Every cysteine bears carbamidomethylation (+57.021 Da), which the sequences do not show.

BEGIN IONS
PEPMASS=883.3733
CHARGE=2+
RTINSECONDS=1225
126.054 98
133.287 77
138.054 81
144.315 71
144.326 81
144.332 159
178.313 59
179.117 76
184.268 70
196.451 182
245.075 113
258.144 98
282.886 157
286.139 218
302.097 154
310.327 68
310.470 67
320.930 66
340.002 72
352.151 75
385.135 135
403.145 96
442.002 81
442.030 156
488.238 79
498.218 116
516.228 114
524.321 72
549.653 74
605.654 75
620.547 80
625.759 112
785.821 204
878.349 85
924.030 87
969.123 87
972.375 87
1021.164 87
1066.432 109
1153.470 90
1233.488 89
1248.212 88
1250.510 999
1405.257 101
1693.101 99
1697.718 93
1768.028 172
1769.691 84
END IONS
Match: LGDETPSSTNNGSDDEK
Posterior probability: 0.90
Also possible: -
Chemical formula: C68H108N20O35
Calculated monoisotopic mass: 1764.7286 Da
Precursor mass error: +2.0 ppm
Share of listed intensity explained: 41%
Source protein: Rab GTPase-activating protein 1 (RABGAP1, A0A671XC48)
Protein positions: 31-47
Observed mass: 1764.732 Da
Labelled peaks: 878.349 = y8 | 1066.432 = y10 +ST | 1153.470 = y11 +S | 1250.510 = y12 +P | 625.759 = y12++ | 286.139 = b3 +LGD | 516.228 = b5 +ET | 1233.488 = y12-NH3 | 498.218 = b5-H2O | 258.144 = a3 | 488.238 = a5 | 302.097 = internal GDE | 403.145 = internal GDET

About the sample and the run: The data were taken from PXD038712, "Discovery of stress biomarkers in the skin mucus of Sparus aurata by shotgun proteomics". The biological source of the sample is Sparus aurata. Sample conditions: material: skin mucus; treatment: hypoxia. Digestion: trypsin. Measurements were performed with Q Exactive as the instrument.